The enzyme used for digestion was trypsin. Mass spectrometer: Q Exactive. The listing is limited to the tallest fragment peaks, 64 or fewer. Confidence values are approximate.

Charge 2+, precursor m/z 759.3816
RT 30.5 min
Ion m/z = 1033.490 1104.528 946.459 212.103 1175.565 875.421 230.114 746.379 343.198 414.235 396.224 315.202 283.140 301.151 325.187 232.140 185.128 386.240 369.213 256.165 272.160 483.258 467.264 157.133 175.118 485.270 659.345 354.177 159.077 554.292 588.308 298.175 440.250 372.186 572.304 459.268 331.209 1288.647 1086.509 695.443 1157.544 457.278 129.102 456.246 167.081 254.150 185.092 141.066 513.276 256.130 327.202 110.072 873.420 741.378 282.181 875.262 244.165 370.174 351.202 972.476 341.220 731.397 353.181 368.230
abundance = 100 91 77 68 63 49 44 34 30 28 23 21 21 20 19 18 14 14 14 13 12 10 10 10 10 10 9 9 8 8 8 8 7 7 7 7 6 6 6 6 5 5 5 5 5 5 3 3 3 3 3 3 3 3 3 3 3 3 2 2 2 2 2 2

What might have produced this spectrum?
ASALAASAESAEQVGR
Certainty: 99%

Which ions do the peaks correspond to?
y10	1033.490
y11	1104.528
y9	946.459
b3-H2O	212.103
y12	1175.565
y8	875.421
b3	230.114
y7	746.379
b4	343.198
b5	414.235
b5-H2O	396.224
a4	315.202
int. AASA	301.151
b4-H2O	325.187
y2	232.140
int. AL	185.128
a5	386.240
int. ALA	256.165
int. SAL	272.160
b6-H2O	467.264
int. AL-CO	157.133
y1	175.118
b6	485.270
y6	659.345
b2	159.077
b7-H2O	554.292
y5	588.308
b7	572.304
y4	459.268
y3	331.209
y13	1288.647
y11-H2O	1086.509
a6	457.278
int. SAL-H2O	254.150
b2-H2O	141.066
int. ALAA	327.202

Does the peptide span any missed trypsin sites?
Missed cleavages: none.

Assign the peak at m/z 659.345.
Identity of m/z 659.345: y6 - the last 6 residues (AEQVGR), charge 1+.

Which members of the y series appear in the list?
y1, y2, y3, y4, y5, y6, y7, y8, y9, y10, y11, y12 and y13.